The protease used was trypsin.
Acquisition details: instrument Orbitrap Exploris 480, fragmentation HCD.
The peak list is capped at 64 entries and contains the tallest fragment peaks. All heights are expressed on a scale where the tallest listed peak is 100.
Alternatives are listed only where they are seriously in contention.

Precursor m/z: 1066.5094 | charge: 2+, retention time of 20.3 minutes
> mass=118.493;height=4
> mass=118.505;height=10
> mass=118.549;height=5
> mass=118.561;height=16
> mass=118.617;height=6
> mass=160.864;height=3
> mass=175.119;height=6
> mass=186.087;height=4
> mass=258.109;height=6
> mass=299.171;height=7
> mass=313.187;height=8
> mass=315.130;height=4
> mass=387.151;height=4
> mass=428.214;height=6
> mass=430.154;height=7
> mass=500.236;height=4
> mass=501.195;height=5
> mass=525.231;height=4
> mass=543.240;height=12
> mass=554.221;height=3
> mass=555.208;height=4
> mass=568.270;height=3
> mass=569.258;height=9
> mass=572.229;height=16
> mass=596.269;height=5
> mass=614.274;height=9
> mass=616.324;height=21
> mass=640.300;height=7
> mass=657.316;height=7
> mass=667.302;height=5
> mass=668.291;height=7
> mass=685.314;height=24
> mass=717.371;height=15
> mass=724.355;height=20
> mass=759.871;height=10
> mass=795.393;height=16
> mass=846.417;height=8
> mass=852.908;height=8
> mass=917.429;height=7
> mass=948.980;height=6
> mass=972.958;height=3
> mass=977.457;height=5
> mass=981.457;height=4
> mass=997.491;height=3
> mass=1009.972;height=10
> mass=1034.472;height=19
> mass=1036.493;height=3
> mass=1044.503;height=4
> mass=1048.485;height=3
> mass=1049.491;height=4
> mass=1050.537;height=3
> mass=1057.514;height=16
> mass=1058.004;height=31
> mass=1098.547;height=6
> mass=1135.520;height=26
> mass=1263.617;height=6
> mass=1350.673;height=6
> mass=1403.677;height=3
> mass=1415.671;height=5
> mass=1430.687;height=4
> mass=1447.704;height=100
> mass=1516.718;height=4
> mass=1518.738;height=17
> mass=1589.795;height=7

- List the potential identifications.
  IGQEDAAPSKTGMETPACGLR
Conf.: 0.99

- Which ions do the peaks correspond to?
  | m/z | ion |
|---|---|
| 175.119 | y1+ |
| 186.087 | GQ internal |
| 258.109 | QE internal |
| 299.171 | b3+ |
| 313.187 | PSK internal |
| 315.130 | GQE internal |
| 387.151 | EDAA internal |
| 428.214 | b4+ |
| 430.154 | GQED internal |
| 525.231 | b5-H2O+ |
| 543.240 | b5+ |
| 568.270 | y11++ |
| 596.269 | b6-H2O+ |
| 614.274 | b6+ |
| 616.324 | y6+ |
| 657.316 | a7+ |
| 667.302 | b7-H2O+ |
| 668.291 | b7-NH3+ |
| 685.314 | b7+ |
| 717.371 | y7+ |
| 724.355 | y14++ |
| 759.871 | y15++ |
| 795.393 | y16++ |
| 846.417 | y8+ |
| 852.908 | y17++ |
| 917.429 | y18++ |
| 972.958 | y19-NH3++ |
| 977.457 | y9+ |
| 981.457 | y19++ |
| 997.491 | b10+ |
| 1009.972 | y20++ |
| 1034.472 | y10+ |
| 1057.514 | parent-H2O++ |
| 1058.004 | parent-NH3++ |
| 1098.547 | b11+ |
| 1135.520 | y11+ |
| 1263.617 | y12+ |
| 1350.673 | y13+ |
| 1415.671 | b14+ |
| 1430.687 | y14-NH3+ |
| 1447.704 | y14+ |
| 1516.718 | b15+ |
| 1518.738 | y15+ |
| 1589.795 | y16+ |

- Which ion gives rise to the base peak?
  m/z 1447.704 is due to y14+, that is, the last 14 residues (PSKTGMETPACGLR), charge 1+.